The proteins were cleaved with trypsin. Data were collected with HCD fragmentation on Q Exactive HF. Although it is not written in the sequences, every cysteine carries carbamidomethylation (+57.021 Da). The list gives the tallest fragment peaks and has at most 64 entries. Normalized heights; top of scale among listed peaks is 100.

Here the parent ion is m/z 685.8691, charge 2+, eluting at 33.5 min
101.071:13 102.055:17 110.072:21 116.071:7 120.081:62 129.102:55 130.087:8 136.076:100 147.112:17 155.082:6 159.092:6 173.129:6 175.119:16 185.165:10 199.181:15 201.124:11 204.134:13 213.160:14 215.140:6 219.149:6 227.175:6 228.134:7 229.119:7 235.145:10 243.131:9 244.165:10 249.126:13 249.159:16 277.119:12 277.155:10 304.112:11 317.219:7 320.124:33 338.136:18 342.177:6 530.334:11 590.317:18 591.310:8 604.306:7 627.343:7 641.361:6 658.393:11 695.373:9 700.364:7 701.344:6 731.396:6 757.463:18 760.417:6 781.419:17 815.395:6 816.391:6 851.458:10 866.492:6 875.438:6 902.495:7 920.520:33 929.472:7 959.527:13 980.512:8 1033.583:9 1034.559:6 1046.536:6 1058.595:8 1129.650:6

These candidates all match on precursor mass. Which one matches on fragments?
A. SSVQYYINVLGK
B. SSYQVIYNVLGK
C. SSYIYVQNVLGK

Select C (SSYIYVQNVLGK).

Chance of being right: 0.99
Peaks accounted for: 136.076: imm. Y, 129.102: y1-H2O, 320.124: b3-H2O, 920.520: y8, 757.463: y7, 590.317: y10-NH3²⁺, 338.136: b3, 147.112: y1, 204.134: y2, 101.071: imm. Q, 658.393: y6, 530.334: y5, 130.087: y1-NH3, 317.219: y3, 342.177: int(VQN), 641.361: y6-NH3